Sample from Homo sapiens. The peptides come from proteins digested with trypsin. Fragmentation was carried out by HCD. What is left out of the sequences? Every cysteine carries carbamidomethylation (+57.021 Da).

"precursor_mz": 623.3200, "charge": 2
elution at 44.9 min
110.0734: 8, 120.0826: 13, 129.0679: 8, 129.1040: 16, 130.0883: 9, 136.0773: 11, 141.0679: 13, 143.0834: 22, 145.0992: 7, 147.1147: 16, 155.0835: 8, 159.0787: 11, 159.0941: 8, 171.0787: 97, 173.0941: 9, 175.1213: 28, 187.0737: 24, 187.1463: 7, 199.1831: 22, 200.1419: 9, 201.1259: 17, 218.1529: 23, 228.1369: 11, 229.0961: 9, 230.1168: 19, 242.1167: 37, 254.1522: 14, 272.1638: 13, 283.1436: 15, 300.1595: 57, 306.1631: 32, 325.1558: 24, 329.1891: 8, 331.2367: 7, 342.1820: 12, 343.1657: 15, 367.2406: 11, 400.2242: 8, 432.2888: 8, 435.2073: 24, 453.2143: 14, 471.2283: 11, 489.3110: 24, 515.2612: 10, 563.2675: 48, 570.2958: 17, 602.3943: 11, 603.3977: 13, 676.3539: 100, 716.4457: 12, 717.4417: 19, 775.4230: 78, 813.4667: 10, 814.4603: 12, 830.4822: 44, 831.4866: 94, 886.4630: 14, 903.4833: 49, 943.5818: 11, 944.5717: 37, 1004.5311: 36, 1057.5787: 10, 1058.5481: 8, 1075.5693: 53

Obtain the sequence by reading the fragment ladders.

For precursor m/z 623.3200 and charge 2+: neutral mass 1244.625 Da.

Here is the y series, read from the C-terminus and starting from water plus a proton (19.018):
y1 175.1213: +156.1035 = R
y2 306.1631: +131.0418 = M
y3 435.2073: +129.0442 = E
y4 563.2675: +128.0602 = Q
y5 676.3539: +113.0864 = L/I
y6 775.4230: +99.0691 = V
y7 903.4833: +128.0603 = Q
y8 1004.5311: +101.0478 = T
y9 1075.5693: +71.0382 = A
Subtracting the last y ion from MH+: 170.06 = Q with the terminal +42.01

Stepping through the b ions from the N-terminus, beginning from a proton (1.007):
b1 171.0787: +170.0714 = Q with the terminal +42.01
b2 242.1167: +71.0380 = A
b3 343.1657: +101.0490 = T
b4 471.2283: +128.0626 = Q
b5 570.2958: +99.0675 = V

(+42.01)-QATQVLQEMR is the matched peptide, and its calculated mass is 1244.618 Da. The ladders do not distinguish L from I.

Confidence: 99%
Annotated peaks: 676.3539 y5 | 171.0787 b1 | 775.4230 y6 | 1075.5693 y9 | 903.4833 y7 | 563.2675 y4 | 242.1167 b2 | 1004.5311 y8 | 306.1631 y2 | 175.1213 y1 | 435.2073 y3 | 325.1558 b3-H2O | 143.0834 a1 | 230.1168 internal TQ | 570.2958 b5 | 343.1657 b3 | 886.4630 y7-NH3 | 453.2143 b4-H2O | 471.2283 b4 | 228.1369 internal QV | 173.0941 internal AT | 200.1419 internal QV-CO | 155.0835 internal AT-H2O | 1058.5481 y9-NH3 | 400.2242 internal ATQV | 329.1891 internal TQV | 145.0992 internal AT-CO